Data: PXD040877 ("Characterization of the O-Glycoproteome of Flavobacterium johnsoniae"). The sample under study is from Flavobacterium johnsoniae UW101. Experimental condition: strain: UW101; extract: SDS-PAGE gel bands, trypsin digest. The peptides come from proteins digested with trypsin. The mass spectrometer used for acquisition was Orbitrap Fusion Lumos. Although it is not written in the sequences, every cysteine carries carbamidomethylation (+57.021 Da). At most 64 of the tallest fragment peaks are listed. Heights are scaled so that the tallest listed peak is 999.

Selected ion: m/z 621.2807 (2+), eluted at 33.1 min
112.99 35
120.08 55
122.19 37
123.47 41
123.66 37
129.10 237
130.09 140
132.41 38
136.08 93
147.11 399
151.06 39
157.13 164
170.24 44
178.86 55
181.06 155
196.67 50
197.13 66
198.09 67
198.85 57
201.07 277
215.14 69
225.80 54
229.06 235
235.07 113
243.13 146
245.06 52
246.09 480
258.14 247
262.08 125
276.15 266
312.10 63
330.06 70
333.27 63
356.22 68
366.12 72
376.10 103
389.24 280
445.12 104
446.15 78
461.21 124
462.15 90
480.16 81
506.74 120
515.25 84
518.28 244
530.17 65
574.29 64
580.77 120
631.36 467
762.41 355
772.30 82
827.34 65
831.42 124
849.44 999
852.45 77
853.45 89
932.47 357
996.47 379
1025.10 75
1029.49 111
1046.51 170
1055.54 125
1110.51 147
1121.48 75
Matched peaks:
147.11  y1
276.15  y2
389.24  y3
518.28  y4
631.36  y5
762.41  y6
849.44  y7
996.47  y8
1110.51  y9
246.09  b2
480.16  b4
129.10  y1-18
130.09  y1-17
258.14  y2-18
831.42  y7-18
932.47  y8-64
1046.51  y9-64
229.06  b2-17
376.10  b3-17
462.15  b4-18
215.14  int(LE-28)
235.07  int(M[Oxidation]S)
243.13  int(LE)
262.08  int(NM[Oxidation])
356.22  int(LEI)
366.12  int(M[Oxidation]SM)
461.21  int(SMLE)
Rank 1: MNM[Oxidation]SMLEIEK [secure]
Elemental formula: C50H88N12O18S3
Precursor error: -2.7 ppm
Cleavages seen: 9 of 9